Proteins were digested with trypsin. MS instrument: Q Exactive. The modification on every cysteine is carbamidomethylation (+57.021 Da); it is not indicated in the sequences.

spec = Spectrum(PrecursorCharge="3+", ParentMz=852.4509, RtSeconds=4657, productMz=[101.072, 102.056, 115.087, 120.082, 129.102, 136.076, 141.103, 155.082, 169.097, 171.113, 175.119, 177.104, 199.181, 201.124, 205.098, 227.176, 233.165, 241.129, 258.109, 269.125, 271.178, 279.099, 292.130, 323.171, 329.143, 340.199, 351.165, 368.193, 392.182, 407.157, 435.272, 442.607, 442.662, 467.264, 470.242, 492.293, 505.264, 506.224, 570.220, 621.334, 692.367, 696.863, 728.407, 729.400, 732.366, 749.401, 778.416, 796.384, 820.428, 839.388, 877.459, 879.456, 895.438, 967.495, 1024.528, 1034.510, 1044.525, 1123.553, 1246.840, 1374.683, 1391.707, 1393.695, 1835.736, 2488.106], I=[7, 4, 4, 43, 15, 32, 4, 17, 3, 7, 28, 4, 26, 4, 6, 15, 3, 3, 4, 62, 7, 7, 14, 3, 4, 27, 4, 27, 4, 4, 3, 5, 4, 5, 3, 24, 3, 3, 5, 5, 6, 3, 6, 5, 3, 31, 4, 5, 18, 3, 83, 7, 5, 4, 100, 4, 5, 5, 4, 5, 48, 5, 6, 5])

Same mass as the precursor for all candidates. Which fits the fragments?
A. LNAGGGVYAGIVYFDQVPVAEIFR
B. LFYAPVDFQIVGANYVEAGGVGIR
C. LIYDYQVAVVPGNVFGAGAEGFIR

C

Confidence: 99%
Peak assignments: 175.119 is y(1), 435.272 is y(3), 492.293 is y(4), 621.334 is y(5), 692.367 is y(6), 749.401 is y(7), 820.428 is y(8), 877.459 is y(9), 1024.528 is y(10), 1391.707 is y(14), 227.176 is b(2), 505.264 is b(4), 796.384 is b(6), 271.178 is y(2)-NH3, 732.366 is y(7)-NH3, 1374.683 is y(14)-NH3, 199.181 is a(2), 155.082 is int. PG, 171.113 is int. VA, 177.104 is int. FG-CO, 205.098 is int. FG, 258.109 is int. GAE, 269.125 is int. PGN, 279.099 is int. YD, 292.130 is int. YQ, 329.143 is int. AGAE, 368.193 is int. VPGN, 392.182 is int. IYD, 407.157 is int. DYQ, 506.224 is int. DYQV, 570.220 is int. YDYQ, 101.072 is Q immonium, 102.056 is E immonium, 120.082 is F immonium, 136.076 is Y immonium